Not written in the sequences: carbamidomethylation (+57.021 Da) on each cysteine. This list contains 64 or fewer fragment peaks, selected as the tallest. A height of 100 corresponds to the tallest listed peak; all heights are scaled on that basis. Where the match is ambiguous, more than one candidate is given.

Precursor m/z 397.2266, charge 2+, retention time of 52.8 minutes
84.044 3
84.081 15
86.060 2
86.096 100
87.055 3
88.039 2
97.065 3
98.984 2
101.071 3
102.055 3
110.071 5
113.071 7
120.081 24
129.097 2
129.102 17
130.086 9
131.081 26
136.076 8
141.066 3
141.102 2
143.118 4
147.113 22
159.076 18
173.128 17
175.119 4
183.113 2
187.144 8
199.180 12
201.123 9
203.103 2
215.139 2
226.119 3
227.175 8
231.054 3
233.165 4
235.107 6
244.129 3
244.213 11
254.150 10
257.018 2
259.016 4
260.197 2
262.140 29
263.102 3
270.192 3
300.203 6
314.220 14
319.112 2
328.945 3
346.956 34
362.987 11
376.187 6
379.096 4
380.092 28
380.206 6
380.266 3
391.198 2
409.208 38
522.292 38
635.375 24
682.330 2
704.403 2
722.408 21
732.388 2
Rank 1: ASLLFDK, probability 0.99
Mods: none; Molecular formula: C37H60N8O11; Cleavages seen: 6 of 6; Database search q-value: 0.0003; Protein: Rho guanine nucleotide exchange factor, putative (EHI_021230, C4M038); Protein positions: 102-108; Taxon: Entamoeba histolytica; Precursor neutral mass: 792.439 Da
Ion assignments:
84.044 3 n/a
84.081 15 immonium K-NH3
86.060 2 n/a
86.096 100 immonium L/I
87.055 3 n/a
88.039 2 immonium D
97.065 3 n/a
98.984 2 n/a
101.071 3 n/a
102.055 3 n/a
110.071 5 n/a
113.071 7 n/a
120.081 24 immonium F
129.097 2 n/a
129.102 17 y1-H2O
130.086 9 y1-NH3
131.081 26 a2
136.076 8 n/a
141.066 3 b2-H2O
141.102 2 n/a
143.118 4 n/a
147.113 22 y1
159.076 18 b2
173.128 17 internal SL-CO
175.119 4 n/a
183.113 2 internal SL-H2O
187.144 8 n/a
199.180 12 internal LL-CO
201.123 9 internal SL
203.103 2 n/a
215.139 2 n/a
226.119 3 n/a
227.175 8 internal LL
231.054 3 n/a
233.165 4 n/a
235.107 6 internal FD-CO
244.129 3 y2-H2O
244.213 11 n/a
254.150 10 b3-H2O
257.018 2 n/a
259.016 4 n/a
260.197 2 n/a
262.140 29 y2
263.102 3 internal FD
270.192 3 n/a
300.203 6 n/a
314.220 14 n/a
319.112 2 n/a
328.945 3 n/a
346.956 34 n/a
362.987 11 n/a
376.187 6 internal LFD
379.096 4 n/a
380.092 28 n/a
380.206 6 n/a
380.266 3 n/a
391.198 2 y3-H2O
409.208 38 y3
522.292 38 y4
635.375 24 y5
682.330 2 n/a
704.403 2 y6-H2O
722.408 21 y6
732.388 2 n/a

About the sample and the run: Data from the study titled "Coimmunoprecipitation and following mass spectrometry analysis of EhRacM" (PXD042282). The sample under study is from Entamoeba histolytica HM-1:IMSS. Sample details: strain: HM-1:IMSS; material: trophozoites; genotype: HA-EhRacM overexpression; treatment: DSP crosslinking; medium: BIS medium; extract: anti-HA co-immunoprecipitation eluate. The protein sample was treated with trypsin for digestion. MS used: Orbitrap Fusion Lumos.